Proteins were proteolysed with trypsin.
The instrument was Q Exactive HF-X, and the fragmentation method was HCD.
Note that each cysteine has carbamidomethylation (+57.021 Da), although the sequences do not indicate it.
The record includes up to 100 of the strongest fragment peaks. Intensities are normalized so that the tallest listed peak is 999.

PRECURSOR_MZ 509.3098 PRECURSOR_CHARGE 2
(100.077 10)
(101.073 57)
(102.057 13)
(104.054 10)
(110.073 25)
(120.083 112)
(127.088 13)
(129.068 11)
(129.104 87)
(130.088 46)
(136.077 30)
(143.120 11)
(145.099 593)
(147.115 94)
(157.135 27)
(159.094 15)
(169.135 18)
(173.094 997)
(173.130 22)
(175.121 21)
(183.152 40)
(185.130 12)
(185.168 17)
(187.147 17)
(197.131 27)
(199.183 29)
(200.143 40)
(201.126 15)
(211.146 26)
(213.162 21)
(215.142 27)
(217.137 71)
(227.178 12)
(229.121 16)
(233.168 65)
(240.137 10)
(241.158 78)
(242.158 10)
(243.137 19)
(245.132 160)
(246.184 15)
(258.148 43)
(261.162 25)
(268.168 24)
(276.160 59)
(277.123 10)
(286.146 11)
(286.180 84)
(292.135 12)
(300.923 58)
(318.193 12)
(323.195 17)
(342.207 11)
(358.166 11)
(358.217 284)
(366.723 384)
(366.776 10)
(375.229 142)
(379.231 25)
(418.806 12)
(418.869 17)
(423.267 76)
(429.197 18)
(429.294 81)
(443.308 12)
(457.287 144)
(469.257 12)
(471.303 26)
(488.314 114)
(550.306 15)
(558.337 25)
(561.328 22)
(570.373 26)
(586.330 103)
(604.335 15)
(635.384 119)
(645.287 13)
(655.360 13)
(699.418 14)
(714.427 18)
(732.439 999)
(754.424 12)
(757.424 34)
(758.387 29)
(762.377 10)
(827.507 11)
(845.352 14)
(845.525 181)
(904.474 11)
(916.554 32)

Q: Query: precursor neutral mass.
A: Using (m/z − 1.00728) × 2, the mass is 1016.605 Da.

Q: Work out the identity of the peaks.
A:
m/z 147.115: y1
m/z 276.160: y2
m/z 375.229: y3
m/z 488.314: y4
m/z 635.384: y5
m/z 318.193: y5(2+)
m/z 732.439: y6
m/z 366.723: y6(2+)
m/z 845.525: y7
m/z 423.267: y7(2+)
m/z 916.554: y8
m/z 173.094: b2
m/z 286.180: b3
m/z 129.104: y1-H2O
m/z 130.088: y1-NH3
m/z 258.148: y2-H2O
m/z 714.427: y6-H2O
m/z 827.507: y7-H2O
m/z 268.168: b3-H2O
m/z 145.099: a2
m/z 157.135: AL-CO internal
m/z 183.152: LP-CO internal
m/z 185.130: AL internal
m/z 185.168: LV-CO internal
m/z 201.126: VE-CO internal
m/z 211.146: LP internal
m/z 213.162: LV internal
m/z 217.137: PF-CO internal
m/z 229.121: VE internal
m/z 233.168: FL-CO internal
m/z 245.132: PF internal
m/z 261.162: FL internal
m/z 342.207: LVE internal
m/z 358.217: LPF internal
m/z 457.287: PFLV internal
m/z 471.303: LPFL internal
m/z 586.330: PFLVE internal
m/z 102.057: imm. E
m/z 120.083: imm. F

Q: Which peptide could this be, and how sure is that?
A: TALPFLVEK (near certain)

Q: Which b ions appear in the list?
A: b2 and b3.

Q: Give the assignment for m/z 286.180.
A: m/z 286.180 is due to b3, that is, the first 3 residues (TAL), charge 1+.

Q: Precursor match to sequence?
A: +14.2 ppm, based on a calculated m/z of 509.3026.